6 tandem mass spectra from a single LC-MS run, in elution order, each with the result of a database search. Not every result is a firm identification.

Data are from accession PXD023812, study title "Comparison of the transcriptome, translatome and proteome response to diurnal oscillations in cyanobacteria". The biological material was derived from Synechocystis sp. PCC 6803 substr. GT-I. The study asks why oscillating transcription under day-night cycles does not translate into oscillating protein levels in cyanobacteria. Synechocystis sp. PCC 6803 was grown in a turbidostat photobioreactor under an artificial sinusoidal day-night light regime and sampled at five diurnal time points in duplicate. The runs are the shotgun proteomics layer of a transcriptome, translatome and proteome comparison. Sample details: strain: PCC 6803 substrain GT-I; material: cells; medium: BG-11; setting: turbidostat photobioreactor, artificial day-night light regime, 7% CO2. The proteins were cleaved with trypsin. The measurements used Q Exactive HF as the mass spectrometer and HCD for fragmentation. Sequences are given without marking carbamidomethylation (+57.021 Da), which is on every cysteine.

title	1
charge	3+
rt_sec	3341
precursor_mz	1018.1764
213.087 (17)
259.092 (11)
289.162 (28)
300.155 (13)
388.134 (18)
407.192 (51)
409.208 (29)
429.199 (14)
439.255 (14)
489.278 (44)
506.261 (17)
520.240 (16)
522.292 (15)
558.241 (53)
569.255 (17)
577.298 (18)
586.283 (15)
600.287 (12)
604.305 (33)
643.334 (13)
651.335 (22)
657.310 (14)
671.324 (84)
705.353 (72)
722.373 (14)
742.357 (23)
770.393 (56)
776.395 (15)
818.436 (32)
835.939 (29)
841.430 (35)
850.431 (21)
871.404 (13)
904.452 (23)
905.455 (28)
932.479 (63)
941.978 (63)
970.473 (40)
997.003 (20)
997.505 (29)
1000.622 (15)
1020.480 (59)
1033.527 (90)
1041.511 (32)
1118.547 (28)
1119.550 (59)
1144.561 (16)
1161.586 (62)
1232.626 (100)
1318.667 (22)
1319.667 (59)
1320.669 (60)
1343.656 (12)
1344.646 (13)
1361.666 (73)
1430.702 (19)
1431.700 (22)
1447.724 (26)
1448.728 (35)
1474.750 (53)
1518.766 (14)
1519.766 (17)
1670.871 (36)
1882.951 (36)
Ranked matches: no reliable match
Neutral mass: 3051.507 Da

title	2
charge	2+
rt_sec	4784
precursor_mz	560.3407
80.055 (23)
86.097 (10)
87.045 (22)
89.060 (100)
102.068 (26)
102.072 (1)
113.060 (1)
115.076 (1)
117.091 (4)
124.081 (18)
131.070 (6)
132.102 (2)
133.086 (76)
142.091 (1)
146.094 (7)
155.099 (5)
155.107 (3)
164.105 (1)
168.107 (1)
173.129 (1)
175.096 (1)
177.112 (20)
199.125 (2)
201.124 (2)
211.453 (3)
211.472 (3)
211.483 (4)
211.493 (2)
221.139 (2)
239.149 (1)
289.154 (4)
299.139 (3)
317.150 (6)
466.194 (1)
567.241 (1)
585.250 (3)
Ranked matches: none found
Neutral mass: 1118.667 Da

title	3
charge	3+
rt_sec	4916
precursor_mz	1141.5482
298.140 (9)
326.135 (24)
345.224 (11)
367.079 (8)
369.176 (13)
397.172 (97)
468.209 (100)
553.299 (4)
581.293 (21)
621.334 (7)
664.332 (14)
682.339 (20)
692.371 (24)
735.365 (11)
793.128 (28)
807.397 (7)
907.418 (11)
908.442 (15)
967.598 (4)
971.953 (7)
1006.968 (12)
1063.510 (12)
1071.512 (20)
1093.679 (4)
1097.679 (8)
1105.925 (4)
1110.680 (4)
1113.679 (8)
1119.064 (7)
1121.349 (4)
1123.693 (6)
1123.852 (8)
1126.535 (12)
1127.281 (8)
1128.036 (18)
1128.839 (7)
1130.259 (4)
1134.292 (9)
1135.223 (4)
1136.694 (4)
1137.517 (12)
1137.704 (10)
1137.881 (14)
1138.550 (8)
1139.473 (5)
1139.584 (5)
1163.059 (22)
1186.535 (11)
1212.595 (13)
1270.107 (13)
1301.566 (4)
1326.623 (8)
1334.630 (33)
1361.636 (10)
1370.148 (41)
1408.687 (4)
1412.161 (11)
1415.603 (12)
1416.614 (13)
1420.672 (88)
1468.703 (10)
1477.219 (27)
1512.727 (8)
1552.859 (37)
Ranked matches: no reliable match
Neutral mass: 3421.623 Da

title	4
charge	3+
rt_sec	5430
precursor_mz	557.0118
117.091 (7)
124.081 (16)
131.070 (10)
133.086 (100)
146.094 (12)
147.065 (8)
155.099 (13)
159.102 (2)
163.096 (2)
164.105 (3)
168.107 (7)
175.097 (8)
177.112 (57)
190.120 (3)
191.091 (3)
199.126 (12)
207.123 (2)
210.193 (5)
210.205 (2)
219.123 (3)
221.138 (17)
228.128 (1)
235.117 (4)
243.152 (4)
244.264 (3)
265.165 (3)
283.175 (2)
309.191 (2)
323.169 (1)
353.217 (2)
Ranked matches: unassigned
Neutral mass: 1668.014 Da

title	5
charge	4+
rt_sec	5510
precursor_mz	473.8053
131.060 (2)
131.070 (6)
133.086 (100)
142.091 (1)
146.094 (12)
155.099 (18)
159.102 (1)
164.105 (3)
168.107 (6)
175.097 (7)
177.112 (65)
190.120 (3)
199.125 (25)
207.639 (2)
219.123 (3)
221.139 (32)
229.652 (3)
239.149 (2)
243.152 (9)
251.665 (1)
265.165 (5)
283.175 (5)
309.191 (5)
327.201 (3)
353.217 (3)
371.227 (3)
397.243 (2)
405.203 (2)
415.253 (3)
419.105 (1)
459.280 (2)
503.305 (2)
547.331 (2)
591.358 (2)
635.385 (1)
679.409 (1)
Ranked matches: no reliable match
Neutral mass: 1891.192 Da

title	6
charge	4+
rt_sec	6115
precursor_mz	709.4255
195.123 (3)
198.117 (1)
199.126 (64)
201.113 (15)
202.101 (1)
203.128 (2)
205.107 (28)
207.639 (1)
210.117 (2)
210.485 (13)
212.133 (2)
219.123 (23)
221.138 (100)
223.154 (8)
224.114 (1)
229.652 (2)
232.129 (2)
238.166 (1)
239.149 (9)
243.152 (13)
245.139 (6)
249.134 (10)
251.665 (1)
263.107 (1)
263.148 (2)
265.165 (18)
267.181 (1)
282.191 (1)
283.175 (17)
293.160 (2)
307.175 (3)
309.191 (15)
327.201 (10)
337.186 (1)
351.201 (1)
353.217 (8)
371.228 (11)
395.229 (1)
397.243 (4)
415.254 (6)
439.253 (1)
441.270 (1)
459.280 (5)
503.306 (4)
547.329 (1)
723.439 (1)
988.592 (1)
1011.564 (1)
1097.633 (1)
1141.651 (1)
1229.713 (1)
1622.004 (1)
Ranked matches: unknown
Neutral mass: 2833.673 Da